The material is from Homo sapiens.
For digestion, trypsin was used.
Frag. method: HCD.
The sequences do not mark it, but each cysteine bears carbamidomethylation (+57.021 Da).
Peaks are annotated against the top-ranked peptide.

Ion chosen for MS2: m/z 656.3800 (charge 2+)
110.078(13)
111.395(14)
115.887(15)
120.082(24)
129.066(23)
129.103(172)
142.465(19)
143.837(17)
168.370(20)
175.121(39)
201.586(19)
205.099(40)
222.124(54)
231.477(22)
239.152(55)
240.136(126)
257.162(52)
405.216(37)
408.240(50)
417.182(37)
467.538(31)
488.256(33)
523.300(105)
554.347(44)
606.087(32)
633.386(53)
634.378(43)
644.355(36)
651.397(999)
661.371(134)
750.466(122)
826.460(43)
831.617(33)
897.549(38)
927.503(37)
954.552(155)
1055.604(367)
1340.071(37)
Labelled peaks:
554.347	y5
651.397	y6
750.466	y7
954.552	y9
1055.604	y10
257.162	b2
661.371	b6
129.103	y1-H2O
239.152	b2-H2O
240.136	b2-NH3
205.099	int GF
405.216	int TGFV
408.240	int PPGR
120.082	Imm-F
Proposed peptide: KQTGFVPPGRPK - 90%
Modified residues: none
Calculated mass: 1310.7459 Da
Cleavages seen: 5 of 11
Species: Homo sapiens
Residues whose order the peaks leave open: K1-Q2, G4-F5, P8-K12